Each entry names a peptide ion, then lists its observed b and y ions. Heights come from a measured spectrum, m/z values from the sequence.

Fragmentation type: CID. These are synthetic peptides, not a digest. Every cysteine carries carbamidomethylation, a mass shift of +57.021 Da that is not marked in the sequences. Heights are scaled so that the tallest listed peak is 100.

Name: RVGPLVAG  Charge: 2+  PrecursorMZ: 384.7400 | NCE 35
(147.08;14) y2
(246.14;3) y3
(311.71;4) b6^2
(347.22;100) b7^2
(456.28;1) y5
(523.34;5) b5
(612.37;1) y7
(622.40;47) b6
(693.44;1) b7

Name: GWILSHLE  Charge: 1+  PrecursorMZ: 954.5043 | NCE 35
(357.19;5) b3
(398.20;16) y3
(470.28;1) b4
(485.24;15) y4
(557.31;4) b5
(598.32;13) y5
(694.37;34) b6
(711.40;10) y6
(807.45;100) b7

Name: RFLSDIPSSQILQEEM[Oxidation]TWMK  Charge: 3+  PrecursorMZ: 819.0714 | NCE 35
(278.15;10) y2
(356.66;8) y5^2
(415.23;8) b7^2
(417.26;8) b3
(421.18;10) y6^2
(458.75;8) b8^2
(464.23;23) y3
(485.70;10) y7^2
(502.26;8) b9^2
(504.29;8) b4
(549.73;18) y8^2
(565.28;26) y4
(566.29;33) b10^2
(606.28;23) y9^2
(619.32;13) b5
(622.84;59) b11^2
(662.82;18) y10^2
(679.38;62) b12^2
(712.32;31) y5
(726.85;31) y11^2
(732.40;79) b6
(743.41;41) b13^2
(770.36;21) y12^2
(807.93;54) b14^2
(829.46;5) b7
(841.36;49) y6
(862.41;38) y14^2
(872.45;59) b15^2
(916.49;13) b8
(918.95;8) y15^2
(945.97;15) b16^2
(970.40;56) y7
(976.46;10) y16^2
(996.49;38) b17^2
(1003.52;5) b9
(1019.98;8) y17^2
(1076.52;8) y18^2
(1089.53;59) b18^2
(1098.46;64) y8
(1131.58;28) b10
(1150.05;5) y19^2
(1155.05;100) b19^2
(1211.54;38) y9
(1244.66;21) b11
(1324.63;5) y10
(1357.75;10) b12
(1452.69;5) y11
(1539.72;5) y12

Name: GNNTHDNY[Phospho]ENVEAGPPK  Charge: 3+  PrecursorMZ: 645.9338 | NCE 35
(244.17;5) y2
(262.61;1) b5^2
(341.22;25) y3
(349.20;2) y7^2
(377.15;2) b7^2
(387.16;1) b4
(398.24;28) y4
(406.22;7) y8^2
(469.28;38) y5
(470.74;9) y9^2
(498.66;15) b8^2
(524.22;3) b5
(563.19;32) b9^2
(592.26;9) y10^2
(598.32;100) y6
(620.21;52) b10^2
(639.25;4) b6
(669.74;65) b11^2
(697.39;34) y7
(706.79;4) y12^2
(734.26;23) b12^2
(753.29;5) b7
(769.78;14) b13^2
(775.32;6) y13^2
(798.29;31) b14^2
(811.43;37) y8
(825.84;5) y14^2
(846.82;4) b15^2
(882.86;8) y15^2
(895.34;5) b16^2
(940.47;9) y9
(996.32;7) b8
(1125.36;7) b9
(1239.41;3) b10
(1338.47;1) b11

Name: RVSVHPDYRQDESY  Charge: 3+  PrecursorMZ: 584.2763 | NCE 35
(182.08;12) y1
(269.11;17) y2
(290.17;38) b5^2
(338.70;2) b6^2
(343.21;10) b3
(396.21;48) b7^2
(398.16;5) y3
(442.28;52) b4
(477.74;10) b8^2
(480.71;2) y7^2
(513.18;12) y4
(538.22;10) y8^2
(555.79;36) b9^2
(579.34;48) b5
(619.82;10) b10^2
(641.24;10) y5
(655.28;26) y10^2
(676.39;5) b6
(677.34;36) b11^2
(741.86;100) b12^2
(748.33;21) y12^2
(785.37;36) b13^2
(791.42;21) b7
(797.34;17) y6
(960.41;38) y7
(1075.43;12) y8
(1172.49;36) y9

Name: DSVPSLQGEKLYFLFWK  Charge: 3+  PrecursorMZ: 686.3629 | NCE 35
(302.13;3) b3
(740.41;1) y5
(878.48;100) y14^2
(928.01;5) y15^2

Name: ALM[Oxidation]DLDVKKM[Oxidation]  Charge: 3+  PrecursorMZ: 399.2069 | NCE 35
(185.13;7) b2
(261.16;19) y4^2
(375.21;18) y6^2
(432.73;8) y7^2
(447.19;2) b4
(506.25;100) y8^2
(562.79;8) y9^2
(675.30;5) b6

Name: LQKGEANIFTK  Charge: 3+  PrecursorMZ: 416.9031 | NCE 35
(147.11;4) y1
(185.63;2) b3^2
(242.15;13) b2
(248.16;6) y2
(254.66;7) y4^2
(278.66;3) b5^2
(311.68;4) y5^2
(314.18;10) b6^2
(347.20;3) y6^2
(371.20;8) b7^2
(395.23;64) y3
(411.72;66) y7^2
(427.74;5) b8^2
(501.27;2) b9^2
(504.28;100) y9^2
(508.31;27) y4
(551.80;8) b10^2
(556.31;5) b5
(568.31;63) y10^2
(622.36;13) y5
(627.35;7) b6
(693.39;4) y6
(741.39;10) b7
(879.46;2) y8

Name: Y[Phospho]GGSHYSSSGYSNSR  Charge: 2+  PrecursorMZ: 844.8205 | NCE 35
(262.15;9) y2
(301.06;7) b2
(376.19;7) y3
(385.68;5) y7^2
(429.19;3) y8^2
(445.11;4) b4
(460.15;2) b8^2
(463.23;16) y4
(472.71;10) y9^2
(503.67;6) b9^2
(554.24;7) y10^2
(582.17;33) b5
(613.71;5) b11^2
(622.77;31) y11^2
(626.29;13) y5
(657.23;7) b12^2
(666.28;10) y12^2
(683.31;24) y6
(694.79;16) y13^2
(714.25;10) b13^2
(723.31;6) y14^2
(745.23;43) b6
(757.76;10) b14^2
(770.34;36) y7
(832.27;11) b7
(857.37;31) y8
(919.30;4) b8
(944.41;100) y9
(1006.33;3) b9
(1063.35;6) b10
(1107.47;71) y10
(1226.42;14) b11
(1244.53;5) y11
(1313.45;4) b12
(1427.49;9) b13

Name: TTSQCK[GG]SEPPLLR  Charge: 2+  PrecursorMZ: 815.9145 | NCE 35
(288.20;2) y2
(418.19;1) b4
(498.34;5) y4
(578.22;3) b5
(595.39;100) y5
(607.32;4) y9^2
(671.35;3) y10^2
(714.87;24) y11^2
(724.44;7) y6
(765.39;1) y12^2
(820.36;1) b6
(907.39;4) b7
(1036.44;36) b8
(1053.61;5) y8
(1133.49;1) b9
(1213.64;6) y9
(1343.63;2) b11
(1456.71;5) b12

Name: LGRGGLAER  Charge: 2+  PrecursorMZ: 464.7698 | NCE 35
(171.11;4) b2
(175.12;70) y1
(277.67;1) b6^2
(304.16;5) y2
(313.19;2) b7^2
(327.21;21) b3
(375.20;11) y3
(377.71;3) b8^2
(379.72;12) y7^2
(384.24;6) b4
(408.23;13) y8^2
(441.26;8) b5
(488.28;7) y4
(545.30;15) y5
(554.34;20) b6
(602.33;77) y6
(625.38;40) b7
(754.42;100) b8
(815.45;2) y8